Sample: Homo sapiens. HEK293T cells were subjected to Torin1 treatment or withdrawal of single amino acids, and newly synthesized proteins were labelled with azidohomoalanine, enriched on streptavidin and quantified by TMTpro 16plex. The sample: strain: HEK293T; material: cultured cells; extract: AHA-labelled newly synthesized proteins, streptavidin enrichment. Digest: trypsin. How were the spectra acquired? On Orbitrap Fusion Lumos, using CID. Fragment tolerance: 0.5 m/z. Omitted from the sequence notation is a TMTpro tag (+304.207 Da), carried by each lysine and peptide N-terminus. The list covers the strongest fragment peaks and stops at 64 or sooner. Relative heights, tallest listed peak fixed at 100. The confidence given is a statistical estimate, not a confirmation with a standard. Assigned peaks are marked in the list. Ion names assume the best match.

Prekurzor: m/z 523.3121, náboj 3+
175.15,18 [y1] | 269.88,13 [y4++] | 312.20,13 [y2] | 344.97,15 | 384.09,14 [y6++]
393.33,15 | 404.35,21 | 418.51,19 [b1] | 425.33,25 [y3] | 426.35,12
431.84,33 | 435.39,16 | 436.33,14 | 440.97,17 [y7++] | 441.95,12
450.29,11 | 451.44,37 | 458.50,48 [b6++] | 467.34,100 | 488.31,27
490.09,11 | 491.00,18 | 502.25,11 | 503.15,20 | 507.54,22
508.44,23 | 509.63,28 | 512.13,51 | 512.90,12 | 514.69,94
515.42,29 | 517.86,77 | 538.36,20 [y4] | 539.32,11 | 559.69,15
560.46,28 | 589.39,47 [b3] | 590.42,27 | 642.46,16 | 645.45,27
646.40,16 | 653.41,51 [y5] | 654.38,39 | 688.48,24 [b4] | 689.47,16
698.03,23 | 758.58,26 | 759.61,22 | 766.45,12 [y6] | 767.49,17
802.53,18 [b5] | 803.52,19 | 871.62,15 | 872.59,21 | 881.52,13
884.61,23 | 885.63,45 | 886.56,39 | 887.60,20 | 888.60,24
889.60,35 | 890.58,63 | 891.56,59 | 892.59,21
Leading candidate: LGNVNIDIIHR
How sure: 0.99
Alternatives: none in contention
PTMs: only the fixed ones; Matched intensity: 20%; Backbone bonds with an ion: 9 of 10; Taxon: Homo sapiens; Neutral mass: 1566.914 Da